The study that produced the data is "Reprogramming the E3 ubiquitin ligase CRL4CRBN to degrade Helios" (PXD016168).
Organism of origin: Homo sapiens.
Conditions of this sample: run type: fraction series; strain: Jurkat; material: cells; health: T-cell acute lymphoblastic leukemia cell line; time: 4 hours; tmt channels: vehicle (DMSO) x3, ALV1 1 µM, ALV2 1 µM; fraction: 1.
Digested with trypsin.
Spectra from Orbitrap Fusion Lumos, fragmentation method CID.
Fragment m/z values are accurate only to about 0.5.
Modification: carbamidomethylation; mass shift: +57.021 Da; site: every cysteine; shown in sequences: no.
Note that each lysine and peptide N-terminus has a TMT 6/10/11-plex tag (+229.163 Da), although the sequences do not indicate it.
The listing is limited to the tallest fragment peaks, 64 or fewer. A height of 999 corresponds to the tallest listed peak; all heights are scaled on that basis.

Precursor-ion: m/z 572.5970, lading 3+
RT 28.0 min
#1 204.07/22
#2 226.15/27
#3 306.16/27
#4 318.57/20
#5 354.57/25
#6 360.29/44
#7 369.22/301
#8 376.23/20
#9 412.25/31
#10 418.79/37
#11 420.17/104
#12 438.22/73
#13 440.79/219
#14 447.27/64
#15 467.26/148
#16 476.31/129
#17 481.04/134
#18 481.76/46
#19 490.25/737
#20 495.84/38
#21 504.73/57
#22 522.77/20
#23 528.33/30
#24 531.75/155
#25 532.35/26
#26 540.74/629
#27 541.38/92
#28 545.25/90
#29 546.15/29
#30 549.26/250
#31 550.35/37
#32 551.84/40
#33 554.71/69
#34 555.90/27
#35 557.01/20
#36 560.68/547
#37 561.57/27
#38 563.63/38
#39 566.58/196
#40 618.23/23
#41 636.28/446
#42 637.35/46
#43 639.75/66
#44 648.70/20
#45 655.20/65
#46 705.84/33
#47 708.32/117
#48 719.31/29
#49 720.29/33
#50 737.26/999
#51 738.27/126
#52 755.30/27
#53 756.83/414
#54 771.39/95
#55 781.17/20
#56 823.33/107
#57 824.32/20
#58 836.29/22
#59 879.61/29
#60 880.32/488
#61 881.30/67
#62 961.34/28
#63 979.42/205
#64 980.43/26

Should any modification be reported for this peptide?
No.

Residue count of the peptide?
13 residues.

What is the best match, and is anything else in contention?
EDAYDGVTSENMR (almost certain)

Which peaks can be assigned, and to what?
306.16 = y2+, 318.57 = y5++, 369.22 = y6++, 418.79 = y7++, 420.17 = y3+, 440.79 = b6++, 447.27 = y8++, 490.25 = b7++, 504.73 = y9++, 531.75 = b8-H2O++, 540.74 = b8++, 545.25 = b3+, 546.15 = b3+ M+1, 549.26 = y4+, 550.35 = y4+ M+1, 566.58 = p-H2O+++, 618.23 = y5-H2O+, 636.28 = y5+, 637.35 = y5+ M+1, 705.84 = b11++, 708.32 = b4+, 719.31 = y6-H2O+, 720.29 = y6-NH3+, 737.26 = y6+, 738.27 = y6+ M+1, 771.39 = b12++, 823.33 = b5+, 824.32 = b5+ M+1, 836.29 = y7+, 880.32 = b6+, 881.30 = b6+ M+1, 979.42 = b7+, 980.43 = b7+ M+1

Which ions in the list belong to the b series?
b3, b4, b5, b6, b7, b8, b11 and b12.

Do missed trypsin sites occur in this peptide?
Zero missed sites.

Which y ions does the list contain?
y2, y3, y4, y5, y6, y7, y8 and y9.